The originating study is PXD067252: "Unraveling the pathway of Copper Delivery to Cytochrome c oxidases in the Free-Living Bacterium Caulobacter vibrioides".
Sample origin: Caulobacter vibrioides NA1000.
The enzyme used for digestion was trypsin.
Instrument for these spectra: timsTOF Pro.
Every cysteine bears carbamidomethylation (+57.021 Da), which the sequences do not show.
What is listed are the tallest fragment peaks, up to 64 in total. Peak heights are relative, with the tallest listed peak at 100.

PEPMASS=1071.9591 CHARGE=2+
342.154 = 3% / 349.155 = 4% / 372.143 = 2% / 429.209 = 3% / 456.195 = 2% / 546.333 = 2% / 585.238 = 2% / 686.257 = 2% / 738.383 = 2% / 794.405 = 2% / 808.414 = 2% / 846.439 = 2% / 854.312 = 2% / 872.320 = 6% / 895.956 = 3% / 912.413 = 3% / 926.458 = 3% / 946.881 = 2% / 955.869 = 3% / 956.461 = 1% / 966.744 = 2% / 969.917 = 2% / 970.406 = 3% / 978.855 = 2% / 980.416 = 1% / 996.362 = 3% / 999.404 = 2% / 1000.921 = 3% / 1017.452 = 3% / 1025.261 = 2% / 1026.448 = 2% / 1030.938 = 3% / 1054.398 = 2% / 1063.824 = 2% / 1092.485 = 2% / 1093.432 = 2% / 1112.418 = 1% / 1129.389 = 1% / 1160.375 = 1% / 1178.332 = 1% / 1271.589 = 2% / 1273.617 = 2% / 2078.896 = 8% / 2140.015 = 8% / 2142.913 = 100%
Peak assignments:
342.154	b_3
456.195	b_4
585.238	b_5
738.383	y_6
854.312	b_8-H2O
872.320	b_8
926.458	y_8
969.917	y_17++
1271.589	y_11
Top hit: FGHNEGDDPTM(+15.99)TSPLM(+15.99)YAK [fairly confident, 90%]
Explained intensity: 11%; From protein: 2-oxoglutarate dehydrogenase E1 component (sucA, A0A0H3C4B5); Taxon: Caulobacter vibrioides; Neutral mass: 2141.904 Da; Order not shown by the fragments: F1-G2, G6-D8, P9-M11, T12-S13, P14-K19